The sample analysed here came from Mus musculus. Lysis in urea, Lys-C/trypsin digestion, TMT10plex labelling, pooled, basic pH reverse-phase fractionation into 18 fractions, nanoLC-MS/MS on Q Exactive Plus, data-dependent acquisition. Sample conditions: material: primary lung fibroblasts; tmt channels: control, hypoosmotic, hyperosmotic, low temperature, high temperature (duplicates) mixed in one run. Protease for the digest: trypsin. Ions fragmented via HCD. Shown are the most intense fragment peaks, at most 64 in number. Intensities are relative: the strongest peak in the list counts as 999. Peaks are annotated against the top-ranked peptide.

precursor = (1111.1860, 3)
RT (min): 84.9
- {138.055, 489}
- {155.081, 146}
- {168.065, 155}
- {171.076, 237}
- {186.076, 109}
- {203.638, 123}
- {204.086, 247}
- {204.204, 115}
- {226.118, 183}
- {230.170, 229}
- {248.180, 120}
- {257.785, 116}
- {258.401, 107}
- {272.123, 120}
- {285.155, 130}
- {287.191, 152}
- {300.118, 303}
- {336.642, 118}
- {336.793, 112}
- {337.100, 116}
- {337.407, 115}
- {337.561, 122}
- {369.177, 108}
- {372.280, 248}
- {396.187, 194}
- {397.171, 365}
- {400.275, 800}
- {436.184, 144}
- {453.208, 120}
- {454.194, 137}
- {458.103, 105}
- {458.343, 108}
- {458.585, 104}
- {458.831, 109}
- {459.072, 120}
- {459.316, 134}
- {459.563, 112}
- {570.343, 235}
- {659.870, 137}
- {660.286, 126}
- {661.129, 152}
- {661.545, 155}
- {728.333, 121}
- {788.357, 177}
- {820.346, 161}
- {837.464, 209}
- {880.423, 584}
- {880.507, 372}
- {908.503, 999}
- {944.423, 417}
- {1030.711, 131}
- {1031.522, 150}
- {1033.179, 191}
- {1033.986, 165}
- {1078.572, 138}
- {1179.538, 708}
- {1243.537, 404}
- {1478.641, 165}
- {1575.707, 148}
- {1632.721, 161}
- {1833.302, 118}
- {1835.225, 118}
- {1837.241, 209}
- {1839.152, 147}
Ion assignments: 908.503 [b(8)] | 400.275 [b(2)] | 1179.538 [y(13)-CH4SO] | 880.423 [y(10)-CH4SO] | 944.423 [y(10)] | 1243.537 [y(13)] | 880.507 [a(8)] | 397.171 [int PP(+15.99)GE] | 300.118 [int P(+15.99)GE] | 372.280 [a(2)] | 570.343 [b(4)] | 230.170 [whole tag] | 837.464 [b(7)] | 396.187 [int P(+15.99)GPQ] | 788.357 [y(17)-CH4SO++] | 1478.641 [y(16)-CH4SO] | 820.346 [y(17)++] | 1632.721 [y(18)-CH4SO] | 287.191 [b(1)] | 1575.707 [y(17)-CH4SO] | 1078.572 [b(10)] | 453.208 [int P(+15.99)GPQG]
Proposed sequence: (+229.16)-GLP(+15.99)GPP(+15.99)GAP(+15.99)GPQGFQGPP(+15.99)GEP(+15.99)GEP(+15.99)GGSGPM(+15.99)GPR
Probability: 0.35
Alternative assignments: something else (confidence 0.65)